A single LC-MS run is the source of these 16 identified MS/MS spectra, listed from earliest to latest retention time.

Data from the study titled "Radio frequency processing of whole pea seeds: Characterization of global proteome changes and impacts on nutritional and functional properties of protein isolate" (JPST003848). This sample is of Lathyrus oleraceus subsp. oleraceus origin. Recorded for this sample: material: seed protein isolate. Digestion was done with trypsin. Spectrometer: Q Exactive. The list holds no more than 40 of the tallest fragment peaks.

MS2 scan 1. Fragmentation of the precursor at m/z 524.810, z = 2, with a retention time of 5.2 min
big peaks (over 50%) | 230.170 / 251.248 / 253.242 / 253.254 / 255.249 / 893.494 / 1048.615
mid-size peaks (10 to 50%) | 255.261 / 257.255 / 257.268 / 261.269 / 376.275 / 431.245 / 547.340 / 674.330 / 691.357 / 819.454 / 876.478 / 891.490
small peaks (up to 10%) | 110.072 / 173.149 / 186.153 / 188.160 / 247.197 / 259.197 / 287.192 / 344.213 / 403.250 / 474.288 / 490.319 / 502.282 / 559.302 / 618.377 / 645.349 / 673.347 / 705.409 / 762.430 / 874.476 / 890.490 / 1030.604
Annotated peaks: 1048.615 = p+ | 230.170 = tag ion | 431.245 = b3+ | 376.275 = y1+ | 547.340 = y3+ | 474.288 = a4+ | 559.302 = b5+ | 673.347 = b6+ | 403.250 = a3+ | 618.377 = y4+ | 490.319 = y2+ | 502.282 = b4+ | 344.213 = b2+ | 287.192 = b1+ | 762.430 = y6+ | 259.197 = a1+ | 705.409 = y5+ | 645.349 = a6+
Match: [TMT6plex]-GGSAGNK[TMT6plex] [fairly high, 90%]
Backbone bonds with an ion: 6 of 6 | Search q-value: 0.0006 | Measured neutral mass: 1047.605 Da | Residues the ladder does not order: none

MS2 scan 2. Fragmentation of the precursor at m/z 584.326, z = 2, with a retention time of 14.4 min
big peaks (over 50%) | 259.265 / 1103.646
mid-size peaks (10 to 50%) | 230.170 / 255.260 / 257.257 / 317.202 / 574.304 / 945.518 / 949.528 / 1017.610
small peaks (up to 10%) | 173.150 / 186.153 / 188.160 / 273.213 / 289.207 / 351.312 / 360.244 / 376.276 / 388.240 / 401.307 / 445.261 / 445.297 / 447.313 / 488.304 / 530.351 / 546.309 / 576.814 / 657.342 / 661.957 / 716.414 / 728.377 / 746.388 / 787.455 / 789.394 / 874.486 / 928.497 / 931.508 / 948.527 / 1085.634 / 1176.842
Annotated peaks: 230.170 = tag ion | 574.304 = b4+ | 317.202 = b1+ | 546.309 = a4+ | 716.414 = y5-CH4SO+ | 787.455 = y6-CH4SO+ | 530.351 = y3-CH4SO+ | 447.313 = y2+ | 376.276 = y1+ | 657.342 = b5-CH4SO+ | 289.207 = a1+ | 388.240 = b2+ | 445.261 = b3+ | 360.244 = a2+ | 728.377 = b6-CH4SO+
Match: [TMT6plex]-SAGEM[Oxidation]AK[TMT6plex] [fairly high, 90%]
Backbone bonds with an ion: 6 of 6 | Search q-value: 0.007 | Measured neutral mass: 1166.637 Da | Residues the ladder does not order: none

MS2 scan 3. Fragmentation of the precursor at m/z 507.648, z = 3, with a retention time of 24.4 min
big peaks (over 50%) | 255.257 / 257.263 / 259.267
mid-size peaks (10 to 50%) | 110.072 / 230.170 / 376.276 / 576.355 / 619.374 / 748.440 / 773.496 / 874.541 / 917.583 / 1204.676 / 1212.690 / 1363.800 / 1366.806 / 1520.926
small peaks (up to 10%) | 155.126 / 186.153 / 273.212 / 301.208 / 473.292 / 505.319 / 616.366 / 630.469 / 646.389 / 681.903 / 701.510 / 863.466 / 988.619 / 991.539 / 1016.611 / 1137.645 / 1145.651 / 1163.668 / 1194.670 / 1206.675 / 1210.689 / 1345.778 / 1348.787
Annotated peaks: 230.170 = tag ion | 773.496 = b3+ | 1520.926 = p+ | 376.276 = y1+ | 748.440 = y5+ | 874.541 = b4+ | 576.355 = y3+ | 1145.651 = b7+ | 1016.611 = b6+ | 505.319 = y2+ | 473.292 = b5++ | 301.208 = b1+ | 863.466 = y6+ | 273.212 = a1+ | 988.619 = a6+ | 630.469 = a2+
Match: [TMT6plex]-AK[TMT6plex]DTAAEK[TMT6plex] [high, 99%]
Backbone bonds with an ion: 7 of 7 | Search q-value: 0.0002 | Measured neutral mass: 1519.922 Da | Residues the ladder does not order: none

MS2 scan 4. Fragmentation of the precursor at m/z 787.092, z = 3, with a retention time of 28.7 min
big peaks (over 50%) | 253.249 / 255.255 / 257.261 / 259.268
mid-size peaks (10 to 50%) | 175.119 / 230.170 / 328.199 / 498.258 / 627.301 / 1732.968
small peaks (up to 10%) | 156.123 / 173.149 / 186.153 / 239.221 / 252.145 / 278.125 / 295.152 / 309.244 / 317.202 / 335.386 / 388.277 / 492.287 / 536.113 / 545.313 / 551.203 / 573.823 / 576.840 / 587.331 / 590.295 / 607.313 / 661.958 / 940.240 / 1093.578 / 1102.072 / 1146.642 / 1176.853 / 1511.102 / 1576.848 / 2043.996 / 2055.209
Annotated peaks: 230.170 = tag ion | 175.119 = y1+ | 627.301 = y4+ | 1732.968 = b9+ | 498.258 = y3+ | 545.313 = b3+ | 317.202 = b1+ | 1146.642 = b6+ | 295.152 = y2-NH3+ | 607.313 = y7++ | 388.277 = a2+ | 587.331 = internal-DK[TMT6plex]N | 573.823 = b6++
Match: [TMT6plex]-SVEK[TMT6plex]EDK[TMT6plex]NDEWHR [high, 99%]
Backbone bonds with an ion: 6 of 12 | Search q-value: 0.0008 | Measured neutral mass: 2358.254 Da | Residues the ladder does not order: V2-E3, K4-D6, K7-D9, W11-H12

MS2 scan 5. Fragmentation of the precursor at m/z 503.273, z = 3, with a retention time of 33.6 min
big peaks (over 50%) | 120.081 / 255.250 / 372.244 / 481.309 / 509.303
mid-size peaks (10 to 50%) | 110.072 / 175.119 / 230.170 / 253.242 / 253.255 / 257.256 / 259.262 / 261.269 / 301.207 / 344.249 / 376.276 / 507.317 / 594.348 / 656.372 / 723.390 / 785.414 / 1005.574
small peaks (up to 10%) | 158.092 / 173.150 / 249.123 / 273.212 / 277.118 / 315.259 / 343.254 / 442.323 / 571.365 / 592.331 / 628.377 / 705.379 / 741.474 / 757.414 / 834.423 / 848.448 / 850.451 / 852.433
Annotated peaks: 509.303 = b3+ | 372.244 = b2+ | 120.081 = imm F | 481.309 = a3+ | 110.072 = imm H | 230.170 = tag ion | 376.276 = y1+ | 301.207 = b1+ | 594.348 = y3+ | 507.317 = y2+ | 344.249 = a2+ | 723.390 = y4+ | 656.372 = b4+ | 785.414 = b5+ | 628.377 = a4+ | 273.212 = a1+ | 852.433 = y5+ | 249.123 = internal-FE-CO | 705.379 = y4-H2O+ | 757.414 = a5+ | 834.423 = y5-H2O+ | 277.118 = internal-FE
Match: [TMT6plex]-AAHFEESMK[TMT6plex] [high, 99%]
Backbone bonds with an ion: 8 of 8 | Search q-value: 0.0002 | Measured neutral mass: 1506.797 Da | Residues the ladder does not order: none

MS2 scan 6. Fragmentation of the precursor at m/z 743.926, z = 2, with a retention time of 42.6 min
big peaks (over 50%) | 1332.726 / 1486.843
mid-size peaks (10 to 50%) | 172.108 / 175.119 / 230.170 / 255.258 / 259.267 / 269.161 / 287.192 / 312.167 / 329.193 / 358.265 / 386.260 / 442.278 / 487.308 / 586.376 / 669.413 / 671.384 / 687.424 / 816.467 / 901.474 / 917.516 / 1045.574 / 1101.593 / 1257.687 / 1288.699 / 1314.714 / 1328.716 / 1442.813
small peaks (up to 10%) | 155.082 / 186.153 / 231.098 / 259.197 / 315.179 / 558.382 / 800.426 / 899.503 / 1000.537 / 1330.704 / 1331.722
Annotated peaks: 1486.843 = p+ | 312.167 = y3-NH3+ | 230.170 = tag ion | 487.308 = b3+ | 586.376 = b4+ | 329.193 = y3+ | 287.192 = b1+ | 816.467 = b6+ | 687.424 = b5+ | 358.265 = a2+ | 386.260 = b2+ | 175.119 = y1+ | 1101.593 = y10+ | 671.384 = y6+ | 917.516 = b7+ | 1045.574 = b8+ | 669.413 = b5-H2O+ | 442.278 = y4+ | 901.474 = y8+ | 259.197 = a1+ | 899.503 = b7-H2O+ | 558.382 = a4+ | 1000.537 = y9+ | 231.098 = internal-TE | 800.426 = y7+ | 155.082 = internal-PG
Match: [TMT6plex]-GVTVTETQLPGR [high, 99%]
Backbone bonds with an ion: 10 of 11 | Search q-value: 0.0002 | Measured neutral mass: 1485.837 Da | Residues the ladder does not order: P10-G11

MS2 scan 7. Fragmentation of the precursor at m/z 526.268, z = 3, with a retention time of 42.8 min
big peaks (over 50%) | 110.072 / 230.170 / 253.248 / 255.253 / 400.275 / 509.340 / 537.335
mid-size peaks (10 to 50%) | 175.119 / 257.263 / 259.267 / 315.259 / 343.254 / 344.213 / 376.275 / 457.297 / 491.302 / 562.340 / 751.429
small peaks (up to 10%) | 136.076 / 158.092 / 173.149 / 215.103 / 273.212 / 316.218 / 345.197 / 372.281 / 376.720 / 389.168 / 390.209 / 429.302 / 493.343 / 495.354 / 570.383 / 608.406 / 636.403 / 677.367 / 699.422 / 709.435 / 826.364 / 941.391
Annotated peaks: 509.340 = a3+ | 537.335 = b3+ | 400.275 = b2+ | 230.170 = tag ion | 110.072 = imm H | 376.275 = y1+ | 751.429 = b5+ | 343.254 = b1+ | 562.340 = y3+ | 491.302 = y2+ | 315.259 = a1+ | 941.391 = y6+ | 636.403 = b4+ | 677.367 = y4+ | 608.406 = a4+ | 826.364 = y5+ | 372.281 = a2+ | 215.103 = internal-VD
Match: [+229.1629]-LGHVDC[+45.9877]DADK[+229.1629] [fairly high, 90%]
Measured neutral mass: 1575.782 Da

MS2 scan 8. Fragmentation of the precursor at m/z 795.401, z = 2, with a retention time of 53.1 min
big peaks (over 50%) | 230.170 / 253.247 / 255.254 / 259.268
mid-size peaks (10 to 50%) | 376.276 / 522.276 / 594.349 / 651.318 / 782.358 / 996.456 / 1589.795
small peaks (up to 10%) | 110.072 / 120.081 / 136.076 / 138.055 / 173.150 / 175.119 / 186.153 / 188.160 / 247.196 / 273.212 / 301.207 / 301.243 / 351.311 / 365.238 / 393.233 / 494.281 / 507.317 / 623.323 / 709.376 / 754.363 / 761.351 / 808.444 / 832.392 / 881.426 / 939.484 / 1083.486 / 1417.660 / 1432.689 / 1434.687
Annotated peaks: 230.170 = tag ion | 1589.795 = p+ | 651.318 = b3+ | 594.349 = y3+ | 376.276 = y1+ | 996.456 = b6+ | 782.358 = b4+ | 522.276 = b2+ | 365.238 = a1+ | 393.233 = b1+ | 623.323 = a3+ | 939.484 = y6+ | 494.281 = a2+ | 136.076 = imm Y | 808.444 = y5+ | 709.376 = y4+ | 1083.486 = b7+ | 507.317 = y2+ | 881.426 = b5+ | 754.363 = a4+
Match: [TMT6plex]-YEEMVDSMK[TMT6plex] [high, 99%]
Backbone bonds with an ion: 8 of 8 | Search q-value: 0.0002 | Measured neutral mass: 1588.787 Da | Residues the ladder does not order: none

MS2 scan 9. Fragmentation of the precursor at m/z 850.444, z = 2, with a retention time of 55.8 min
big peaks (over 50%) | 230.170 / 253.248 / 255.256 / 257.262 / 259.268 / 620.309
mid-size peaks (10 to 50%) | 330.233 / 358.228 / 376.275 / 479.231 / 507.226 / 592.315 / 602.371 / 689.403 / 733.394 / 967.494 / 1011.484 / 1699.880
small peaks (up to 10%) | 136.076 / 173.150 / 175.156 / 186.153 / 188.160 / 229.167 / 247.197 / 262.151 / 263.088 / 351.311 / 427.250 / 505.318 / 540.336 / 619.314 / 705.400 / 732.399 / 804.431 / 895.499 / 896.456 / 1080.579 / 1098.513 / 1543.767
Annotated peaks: 230.170 = tag ion | 620.309 = b3+ | 507.226 = b2+ | 689.403 = y4+ | 358.228 = b1+ | 376.275 = y1+ | 602.371 = y3+ | 733.394 = b4+ | 1011.484 = b6+ | 592.315 = a3+ | 330.233 = a1+ | 1699.880 = p+ | 967.494 = y6+ | 479.231 = a2+ | 804.431 = y5+ | 705.400 = a4+ | 1080.579 = y7+ | 263.088 = internal-C[+45.9877]L | 1098.513 = b7+ | 896.456 = b5+ | 136.076 = imm Y | 505.318 = y2+
Match: [+229.1629]-QC[+45.9877]LIYDSPEK[+229.1629] [fairly high, 90%]
Measured neutral mass: 1698.873 Da

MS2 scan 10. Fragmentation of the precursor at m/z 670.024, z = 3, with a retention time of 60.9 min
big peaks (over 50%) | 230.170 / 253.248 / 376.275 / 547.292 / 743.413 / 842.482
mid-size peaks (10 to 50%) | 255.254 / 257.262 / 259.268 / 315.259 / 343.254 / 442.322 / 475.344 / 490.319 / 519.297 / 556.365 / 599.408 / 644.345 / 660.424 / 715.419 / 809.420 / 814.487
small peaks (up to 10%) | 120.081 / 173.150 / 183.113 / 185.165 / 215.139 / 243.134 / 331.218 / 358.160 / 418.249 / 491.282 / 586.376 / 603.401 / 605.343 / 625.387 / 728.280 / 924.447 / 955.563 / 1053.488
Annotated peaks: 743.413 = b5+ | 547.292 = b3+ | 376.275 = y1+ | 230.170 = tag ion | 842.482 = b6+ | 644.345 = b4+ | 715.419 = a5+ | 475.344 = y2+ | 660.424 = y4+ | 519.297 = a3+ | 814.487 = a6+ | 809.420 = y5+ | 418.249 = b2+ | 924.447 = y6+ | 331.218 = b1+ | 358.160 = internal-IED | 603.401 = y3+ | 586.376 = y3-NH3+ | 243.134 = internal-IE | 1053.488 = y7+ | 955.563 = b7+ | 215.139 = internal-IE-CO
Match: [+229.1629]-TSEPVVIEDC[+45.9877]GQVK[+229.1629] [fairly high, 90%]
Measured neutral mass: 2007.050 Da

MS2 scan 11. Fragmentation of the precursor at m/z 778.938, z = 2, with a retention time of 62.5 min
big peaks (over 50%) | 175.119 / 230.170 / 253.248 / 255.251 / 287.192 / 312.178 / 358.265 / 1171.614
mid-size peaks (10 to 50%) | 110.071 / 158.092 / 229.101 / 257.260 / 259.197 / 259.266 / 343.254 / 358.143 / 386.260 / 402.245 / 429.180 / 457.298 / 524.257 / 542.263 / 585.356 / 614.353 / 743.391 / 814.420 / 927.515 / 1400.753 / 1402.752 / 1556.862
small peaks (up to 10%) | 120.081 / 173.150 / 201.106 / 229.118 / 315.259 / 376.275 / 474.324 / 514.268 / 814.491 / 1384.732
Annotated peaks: 287.192 = b1+ | 358.265 = a2+ | 1171.614 = y10+ | 230.170 = tag ion | 175.119 = y1+ | 386.260 = b2+ | 743.391 = b5+ | 429.180 = internal-PMEA | 1556.862 = p+ | 358.143 = internal-PME | 259.197 = a1+ | 158.092 = y1-NH3+ | 927.515 = b7+ | 542.263 = internal-PMEAL | 402.245 = y3+ | 229.101 = internal-PM | 614.353 = b4+ | 201.106 = internal-PM-CO | 229.118 = internal-VE
Match: [TMT6plex]-GVPMEALVEQVR [high, 99%]
Backbone bonds with an ion: 7 of 11 | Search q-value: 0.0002 | Measured neutral mass: 1555.861 Da | Residues the ladder does not order: P3-M4, A6-L7, V8-E9, Q10-V11

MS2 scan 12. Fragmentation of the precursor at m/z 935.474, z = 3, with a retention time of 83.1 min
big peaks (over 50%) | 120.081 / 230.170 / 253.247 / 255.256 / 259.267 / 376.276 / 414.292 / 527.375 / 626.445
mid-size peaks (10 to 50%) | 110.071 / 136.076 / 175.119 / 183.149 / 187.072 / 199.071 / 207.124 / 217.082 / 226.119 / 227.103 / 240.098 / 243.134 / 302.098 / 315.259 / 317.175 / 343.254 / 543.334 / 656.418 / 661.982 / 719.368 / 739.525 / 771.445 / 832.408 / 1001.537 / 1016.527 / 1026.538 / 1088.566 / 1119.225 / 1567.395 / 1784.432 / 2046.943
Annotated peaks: 230.170 = tag ion | 414.292 = b2+ | 771.445 = b5+ | 543.334 = b3+ | 175.119 = y1+ | 1001.537 = b7+ | 832.408 = y7+ | 1016.527 = y9+ | 1088.566 = b8+ | 656.418 = b4+
Match: [TMT6plex]-AIELDTESDGSEIQAALGQWTGQR [fairly high, 90%]
Backbone bonds with an ion: 9 of 23 | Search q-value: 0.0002 | Measured neutral mass: 2803.400 Da | Residues the ladder does not order: A1-I2, T6-E7, D9-A15, A16-L17, G18-Q23

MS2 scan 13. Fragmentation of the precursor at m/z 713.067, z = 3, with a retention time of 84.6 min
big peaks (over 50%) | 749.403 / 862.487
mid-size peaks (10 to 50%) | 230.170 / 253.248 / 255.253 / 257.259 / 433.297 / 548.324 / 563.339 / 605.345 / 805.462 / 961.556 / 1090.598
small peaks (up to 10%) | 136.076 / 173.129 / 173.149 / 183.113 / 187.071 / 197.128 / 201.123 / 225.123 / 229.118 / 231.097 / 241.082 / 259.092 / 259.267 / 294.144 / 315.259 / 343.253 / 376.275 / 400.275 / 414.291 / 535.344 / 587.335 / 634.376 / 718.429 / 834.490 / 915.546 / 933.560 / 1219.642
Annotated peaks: 749.403 = b5+ | 862.487 = b6+ | 605.345 = y4+ | 433.297 = y2+ | 961.556 = b7+ | 230.170 = tag ion | 1090.598 = b8+ | 548.324 = y3+ | 563.339 = b3+ | 805.462 = y6+ | 1219.642 = b9+ | 718.429 = y5+ | 259.092 = internal-EE | 376.275 = y1+ | 634.376 = b4+ | 229.118 = internal-DL | 173.129 = internal-LS-CO | 201.123 = internal-LS | 241.082 = internal-EE-H2O | 834.490 = a6+ | 343.253 = b1+ | 400.275 = b2+ | 933.560 = a7+ | 183.113 = internal-LS-H2O | 231.097 = internal-EE-CO | 535.344 = a3+ | 315.259 = a1+ | 587.335 = y4-H2O+ | 187.071 = internal-AD | 136.076 = imm Y
Match: [TMT6plex]-LGYADLVEELSLGDGK[TMT6plex] [high, 99%]
Backbone bonds with an ion: 15 of 15 | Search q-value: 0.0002 | Measured neutral mass: 2136.179 Da | Residues the ladder does not order: none

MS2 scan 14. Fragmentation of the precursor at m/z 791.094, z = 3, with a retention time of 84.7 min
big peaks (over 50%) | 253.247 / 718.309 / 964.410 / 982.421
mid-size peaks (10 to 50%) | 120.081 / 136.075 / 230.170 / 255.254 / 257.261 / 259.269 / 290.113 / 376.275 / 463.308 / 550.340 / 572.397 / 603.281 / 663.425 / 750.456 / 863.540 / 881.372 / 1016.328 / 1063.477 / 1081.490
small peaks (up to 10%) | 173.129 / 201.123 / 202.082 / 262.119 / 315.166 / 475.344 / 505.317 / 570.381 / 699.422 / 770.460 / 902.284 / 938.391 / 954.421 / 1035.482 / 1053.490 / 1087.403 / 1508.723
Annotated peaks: 964.410 = b6-H2O+ | 982.421 = b6+ | 718.309 = b4+ | 550.340 = y3+ | 376.275 = y1+ | 230.170 = tag ion | 750.456 = y5+ | 1081.490 = b7+ | 881.372 = b5+ | 1063.477 = b7-H2O+ | 463.308 = y2+ | 863.540 = y6+ | 136.075 = imm Y | 663.425 = y4+ | 603.281 = b3+ | 201.123 = internal-TV | 954.421 = a6+ | 202.082 = internal-SN | 315.166 = internal-LSN | 173.129 = internal-TV-CO | 1508.723 = b11+ | 1053.490 = a7+
Match: [TMT6plex]-EEDDYTVLSNLISISSK[TMT6plex] [high, 99%]
Backbone bonds with an ion: 11 of 16 | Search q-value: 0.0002 | Measured neutral mass: 2370.260 Da | Residues the ladder does not order: E1-D3, L8-L11

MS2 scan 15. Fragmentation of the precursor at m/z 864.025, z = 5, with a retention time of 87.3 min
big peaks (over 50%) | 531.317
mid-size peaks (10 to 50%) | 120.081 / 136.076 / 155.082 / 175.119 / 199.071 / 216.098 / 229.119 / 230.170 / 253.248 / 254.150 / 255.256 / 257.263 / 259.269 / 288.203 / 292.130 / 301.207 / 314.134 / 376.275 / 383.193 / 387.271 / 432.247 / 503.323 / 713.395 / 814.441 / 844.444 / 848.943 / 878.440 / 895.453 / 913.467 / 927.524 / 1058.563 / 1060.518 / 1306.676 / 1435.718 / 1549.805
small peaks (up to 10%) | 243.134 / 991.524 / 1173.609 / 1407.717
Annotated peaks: 531.317 = b3+ | 1060.518 = b8+ | 814.441 = y7-CH4SO+ | 432.247 = b2+ | 136.076 = imm Y | 844.444 = b6+ | 383.193 = internal-PGVE | 878.440 = y7+ | 175.119 = y1+ | 927.524 = y8-CH4SO+ | 387.271 = y3+ | 1058.563 = y9-CH4SO+ | 230.170 = tag ion | 713.395 = y6-CH4SO+ | 288.203 = y2+ | 155.082 = internal-PG | 229.119 = internal-VE | 216.098 = internal-NT | 314.134 = internal-PTD | 503.323 = a3+ | 913.467 = b7-H2O+ | 292.130 = internal-YQ | 301.207 = b1+ | 254.150 = internal-PGV | 991.524 = y8+ | 1173.609 = b9+ | 243.134 = internal-EI
Match: [TMT6plex]-AMVPTDSEIENTNISPGVELVESSSSYQMLTQM[Oxidation]DVLR [fairly high, 90%]
Backbone bonds with an ion: 11 of 36 | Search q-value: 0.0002 | Measured neutral mass: 4315.089 Da | Residues the ladder does not order: P4-D6, S7-E8, E10-M29, T31-D34

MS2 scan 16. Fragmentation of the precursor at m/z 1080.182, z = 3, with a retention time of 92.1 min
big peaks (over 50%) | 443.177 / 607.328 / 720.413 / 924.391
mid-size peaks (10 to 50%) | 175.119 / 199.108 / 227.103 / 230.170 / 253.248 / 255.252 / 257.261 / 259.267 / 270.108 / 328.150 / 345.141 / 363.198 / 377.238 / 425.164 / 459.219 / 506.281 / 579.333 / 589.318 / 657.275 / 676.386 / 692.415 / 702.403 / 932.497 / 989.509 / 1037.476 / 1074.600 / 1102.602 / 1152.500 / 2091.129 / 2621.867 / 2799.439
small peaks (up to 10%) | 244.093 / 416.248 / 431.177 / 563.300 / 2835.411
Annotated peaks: 720.413 = b4+ | 924.391 = y8+ | 607.328 = b3+ | 443.177 = internal-PETD | 1102.602 = b8+ | 363.198 = y3+ | 692.415 = a4+ | 506.281 = b2+ | 227.103 = internal-PE | 230.170 = tag ion | 989.509 = b7+ | 1074.600 = a8+ | 702.403 = b4-H2O+ | 175.119 = y1+ | 199.108 = internal-PE-CO | 1037.476 = y9+ | 270.108 = internal-PDG | 345.141 = internal-TQD | 657.275 = internal-PETDVD | 377.238 = b1+ | 579.333 = a3+ | 1152.500 = y10+ | 589.318 = b3-H2O+ | 932.497 = b6+ | 328.150 = internal-PET | 244.093 = internal-QD | 431.177 = internal-TDVD
Match: [+229.1629]-FETIPDGLPETDVDVTQDIPSLC[+45.9877]DSTR [fairly high, 90%]
Measured neutral mass: 3237.524 Da